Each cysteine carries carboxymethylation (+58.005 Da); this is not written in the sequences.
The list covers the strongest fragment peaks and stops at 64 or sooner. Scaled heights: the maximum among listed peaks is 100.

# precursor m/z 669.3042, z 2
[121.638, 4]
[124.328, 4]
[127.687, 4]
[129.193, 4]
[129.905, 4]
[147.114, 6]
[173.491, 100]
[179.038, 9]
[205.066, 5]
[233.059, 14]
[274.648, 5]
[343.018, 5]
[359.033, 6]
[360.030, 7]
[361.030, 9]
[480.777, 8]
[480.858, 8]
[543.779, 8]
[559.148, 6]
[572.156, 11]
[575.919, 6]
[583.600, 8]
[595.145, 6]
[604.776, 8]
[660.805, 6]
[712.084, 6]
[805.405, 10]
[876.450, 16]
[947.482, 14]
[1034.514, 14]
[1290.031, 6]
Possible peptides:
#1 CAASAAEESGAGKK - very likely
Molecular formula: C52H88N16O23S | Explained intensity: 24% | Backbone bonds with an ion: 6 of 13 | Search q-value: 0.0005 | Protein match: SH2 domain-containing adapter protein B (SHB, Q15464) | Position in protein: 224-237 | Organism: Homo sapiens | Observed mass: 1336.594 Da
Ion assignments:
147.11,y1
205.07,a2
233.06,b2
805.41,y8
876.45,y9
947.48,y10
1034.51,y11

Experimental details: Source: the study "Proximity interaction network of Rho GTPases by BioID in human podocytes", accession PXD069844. The sample derives from Homo sapiens. Sample details: material: immortalized podocytes, streptavidin pulldown; treatment: BioID bait Rac1; genotype: nucleotide-free mutant. Digested with trypsin. Acquired on Orbitrap Fusion.